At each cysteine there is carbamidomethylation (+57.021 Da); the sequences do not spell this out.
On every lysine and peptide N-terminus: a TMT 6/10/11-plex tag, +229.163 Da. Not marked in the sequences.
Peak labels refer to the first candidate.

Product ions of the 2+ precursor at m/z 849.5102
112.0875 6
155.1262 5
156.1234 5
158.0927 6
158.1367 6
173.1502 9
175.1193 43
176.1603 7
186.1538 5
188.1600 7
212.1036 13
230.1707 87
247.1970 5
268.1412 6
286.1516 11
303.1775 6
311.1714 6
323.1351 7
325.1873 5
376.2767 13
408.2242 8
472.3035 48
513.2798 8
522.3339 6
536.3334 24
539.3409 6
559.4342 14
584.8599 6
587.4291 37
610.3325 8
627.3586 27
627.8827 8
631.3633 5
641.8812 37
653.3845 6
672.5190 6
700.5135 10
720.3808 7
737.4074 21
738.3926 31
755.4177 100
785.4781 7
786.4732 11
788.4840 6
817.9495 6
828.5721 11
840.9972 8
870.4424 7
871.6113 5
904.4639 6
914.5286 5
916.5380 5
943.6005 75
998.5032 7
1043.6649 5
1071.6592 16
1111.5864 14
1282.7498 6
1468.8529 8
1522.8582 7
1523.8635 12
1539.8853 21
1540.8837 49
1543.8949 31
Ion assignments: 175.1193 y1, 303.1775 y2, 627.3586 y5, 755.4177 y6, 870.4424 y7, 998.5032 y8, 1111.5864 y9, 587.4291 b1, 700.5135 b2, 828.5721 b3, 943.6005 b4, 1071.6592 b5, 536.3334 b5²⁺, 584.8599 b6²⁺, 1282.7498 b7, 641.8812 b7²⁺, 158.0927 y1-NH3, 286.1516 y2-NH3, 513.2798 y4-NH3, 610.3325 y5-NH3, 738.3926 y6-NH3, 559.4342 a1, 672.5190 a2, 1043.6649 a5, 840.9972 p-NH3²⁺, 212.1036 internal-PN, 325.1873 internal-PNI, 112.0875 imm. R-NH3, 230.1707 whole tag
Ranking:
  KLQDQPNIQR [0.99]
Monoisotopic mass: 1696.9990 Da
Precursor error: +4.0 ppm
Share of listed intensity explained: 63%
Protein match: Pregnancy zone protein (Pzp, Q61838)
Residues: 1417-1426
Species: Mus musculus
Observed mass: 1697.006 Da
Residues whose order the peaks leave open: none

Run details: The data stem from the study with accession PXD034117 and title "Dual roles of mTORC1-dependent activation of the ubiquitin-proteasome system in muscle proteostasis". Origin (species): Mus musculus. Experimental condition: material: skeletal muscle. The enzyme used for digestion was trypsin. Run on Q Exactive HF.